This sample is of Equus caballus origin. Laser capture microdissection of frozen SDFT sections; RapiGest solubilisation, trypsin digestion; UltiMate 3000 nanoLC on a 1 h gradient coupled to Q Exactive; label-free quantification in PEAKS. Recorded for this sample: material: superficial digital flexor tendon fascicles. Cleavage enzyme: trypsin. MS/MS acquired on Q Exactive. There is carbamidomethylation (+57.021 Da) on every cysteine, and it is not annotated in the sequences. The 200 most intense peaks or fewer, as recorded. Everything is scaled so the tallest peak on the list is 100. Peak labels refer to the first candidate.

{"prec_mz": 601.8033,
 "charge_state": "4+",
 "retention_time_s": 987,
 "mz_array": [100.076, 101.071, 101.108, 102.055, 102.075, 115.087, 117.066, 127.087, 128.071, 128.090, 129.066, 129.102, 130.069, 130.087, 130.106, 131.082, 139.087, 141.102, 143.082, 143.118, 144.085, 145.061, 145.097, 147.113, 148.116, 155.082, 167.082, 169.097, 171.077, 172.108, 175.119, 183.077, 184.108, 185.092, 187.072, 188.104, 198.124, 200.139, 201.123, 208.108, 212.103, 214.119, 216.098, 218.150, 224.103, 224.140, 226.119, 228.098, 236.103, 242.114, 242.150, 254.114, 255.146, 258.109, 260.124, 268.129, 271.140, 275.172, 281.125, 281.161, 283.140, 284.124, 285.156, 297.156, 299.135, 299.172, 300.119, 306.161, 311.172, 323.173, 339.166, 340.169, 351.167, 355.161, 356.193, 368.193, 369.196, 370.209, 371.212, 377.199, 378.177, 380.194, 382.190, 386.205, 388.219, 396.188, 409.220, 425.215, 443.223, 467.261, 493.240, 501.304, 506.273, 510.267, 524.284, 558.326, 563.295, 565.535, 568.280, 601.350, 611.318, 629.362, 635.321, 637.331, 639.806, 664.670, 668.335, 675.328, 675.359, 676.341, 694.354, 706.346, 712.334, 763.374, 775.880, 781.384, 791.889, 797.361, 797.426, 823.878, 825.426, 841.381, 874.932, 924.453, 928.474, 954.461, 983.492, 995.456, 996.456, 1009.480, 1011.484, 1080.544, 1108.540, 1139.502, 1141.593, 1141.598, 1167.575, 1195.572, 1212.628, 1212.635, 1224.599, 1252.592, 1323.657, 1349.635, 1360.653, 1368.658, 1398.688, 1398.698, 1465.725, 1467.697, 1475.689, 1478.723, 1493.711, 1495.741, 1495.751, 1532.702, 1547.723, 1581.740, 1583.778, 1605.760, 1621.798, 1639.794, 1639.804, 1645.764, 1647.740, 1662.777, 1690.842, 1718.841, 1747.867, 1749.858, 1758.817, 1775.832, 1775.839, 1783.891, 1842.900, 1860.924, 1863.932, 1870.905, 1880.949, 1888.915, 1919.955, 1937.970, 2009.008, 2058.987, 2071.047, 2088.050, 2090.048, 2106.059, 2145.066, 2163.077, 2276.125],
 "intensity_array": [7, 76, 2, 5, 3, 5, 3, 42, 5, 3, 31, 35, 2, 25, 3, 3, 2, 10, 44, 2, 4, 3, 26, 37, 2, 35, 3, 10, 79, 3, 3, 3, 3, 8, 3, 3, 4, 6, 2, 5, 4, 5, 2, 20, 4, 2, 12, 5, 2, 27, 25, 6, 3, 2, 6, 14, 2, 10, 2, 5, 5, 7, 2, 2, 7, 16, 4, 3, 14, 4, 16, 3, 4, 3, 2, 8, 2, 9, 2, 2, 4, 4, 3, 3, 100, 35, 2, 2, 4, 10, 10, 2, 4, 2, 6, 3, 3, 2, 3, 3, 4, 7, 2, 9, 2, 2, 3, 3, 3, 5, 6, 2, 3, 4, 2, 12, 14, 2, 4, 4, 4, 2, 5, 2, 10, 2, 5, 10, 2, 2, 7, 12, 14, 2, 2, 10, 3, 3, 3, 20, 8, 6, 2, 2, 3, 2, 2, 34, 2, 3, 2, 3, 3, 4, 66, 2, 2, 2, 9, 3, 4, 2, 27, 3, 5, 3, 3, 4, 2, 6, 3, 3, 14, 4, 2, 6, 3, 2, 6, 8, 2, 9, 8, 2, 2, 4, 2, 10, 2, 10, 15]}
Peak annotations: 147.11 = y1 +K | 218.15 = y2 +A | 275.17 = y3 +G | 388.22 = y4 +P(ox) | 501.30 = y5 +L | 558.33 = y6 +G | 629.36 = y7 +A | 928.47 = y10 +P(ox)GE | 1141.60 = y12 +GR | 1212.64 = y13 +A | 1398.70 = y15 +GE | 1495.75 = y16 +P | 791.89 = y17^2+ +S | 1639.80 = y18 +G | 1880.95 = y20 +P(ox)K | 1937.97 = y21 +G | 2009.01 = y22 +A | 2106.06 = y23 +P | 2163.08 = y24 +G | 2276.13 = y25 +P(ox) | 129.07 = b2 +GA | 242.11 = b3 +P(ox) | 299.14 = b4 +G | 396.19 = b5 +P | 1775.84 = b20 | 129.10 = y1-H2O | 130.09 = y1-NH3 | 200.14 = y2-H2O | 201.12 = y2-NH3 | 370.21 = y4-H2O | 1323.66 = y14-H2O | 1478.72 = y16-NH3 | 1621.80 = y18-H2O | 1863.93 = y20-NH3 | 1919.96 = y21-H2O | 2088.05 = y23-H2O | 2145.07 = y24-H2O | 224.10 = b3-H2O | 281.13 = b4-H2O | 378.18 = b5-H2O | 1758.82 = b20-NH3 | 101.07 = a2 | 214.12 = a3 | 271.14 = a4 | 368.19 = a5 | 117.07 = internal GS-CO | 127.09 = internal GP-CO | 141.10 = internal PA-CO | 143.08 = internal P(ox)G-CO | 145.06 = internal GS | 155.08 = internal GP | 169.10 = internal PA | 171.08 = internal P(ox)G | 185.09 = internal AP(ox) | 187.07 = internal GE | 226.12 = internal GPA | 242.15 = internal P(ox)K | 258.11 = internal GEA | 268.13 = internal P(ox)GP | 283.14 = internal GPAG | 284.12 = internal PGE | 299.17 = internal GP(ox)K | 300.12 = internal P(ox)GE | 339.17 = internal AP(ox)GP | 355.16 = internal PGEA | 356.19 = internal GP(ox)KG | 386.21 = internal P(ox)KGS | 467.26 = internal PAGP(ox)K | 524.28 = internal PAGP(ox)KG | 568.28 = internal PGEAGR | 101.11 = imm. K | 102.06 = imm. E | 102.08 = a2 isotope | 128.09 = internal GP-CO isotope | 130.07 = b2 isotope | 130.11 = y1-H2O isotope | 144.09 = internal P(ox)G-CO isotope | 148.12 = y1 isotope | 340.17 = internal AP(ox)GP isotope | 369.20 = a5 isotope | 371.21 = y4-H2O isotope
Potential peptides:
1. GAP(ox)GPAGP(ox)KGSPGEAGRP(ox)GEAGLP(ox)GAK 0.60
2. GAP(ox)GPAGPKGSP(ox)GEAGRP(ox)GEAGLP(ox)GAK 0.05
Localization is not certain.
Neutral mass: 2403.184 Da